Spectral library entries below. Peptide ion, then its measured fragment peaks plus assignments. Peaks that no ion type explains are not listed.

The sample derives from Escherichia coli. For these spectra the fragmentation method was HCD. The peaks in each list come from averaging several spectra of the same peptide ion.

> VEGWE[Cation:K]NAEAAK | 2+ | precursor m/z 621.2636
102.055 35 imm E
129.102 96 y1-H2O
130.087 74 y1-NH3
147.113 100 y1
159.092 37 imm W
200.140 70 y2-H2O
201.124 94 a2
218.150 40 y2
229.118 42 b2
289.187 22 y3
498.198 41 y9-H2O++
498.690 73 y9-NH3++
507.203 72 y9++
562.719 34 y10-H2O++
571.726 21 y10++
612.255 38 precursor-H2O++
612.752 39 precursor-NH3++
752.288 19 y7-H2O
753.257 22 b6
1013.402 38 y9
1124.434 22 y10-H2O
Confidence: 99%

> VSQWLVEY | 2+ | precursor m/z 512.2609
72.081 66 imm V
84.045 24 imm E-H2O
86.097 63 imm L/I
101.071 24 imm Q
102.055 27 imm E
136.076 66 imm Y
159.092 12 imm W
159.113 3 a2
182.081 100 y1
185.165 9 int. LV-CO
187.108 5 b2
201.123 16 int. VE-CO
213.160 12 int. LV
216.098 14 int. SQ
229.118 21 int. VE
272.175 9 int. WL-CO
287.150 3 int. QW-CO
293.113 78 y2-H2O
297.155 12 b3-H2O
300.171 19 int. WL
311.123 5 y2
315.145 5 int. QW
315.166 12 b3
342.202 3 int. LVE
384.166 4 int. SQW-H2O
399.239 9 int. WLV
402.177 16 int. SQW
428.228 4 int. QWL
473.250 5 a4
501.245 10 b4
515.261 10 int. SQWL
586.334 4 a5
596.319 4 b5-H2O
597.306 3 b5-NH3
614.329 11 b5
Confidence: 99%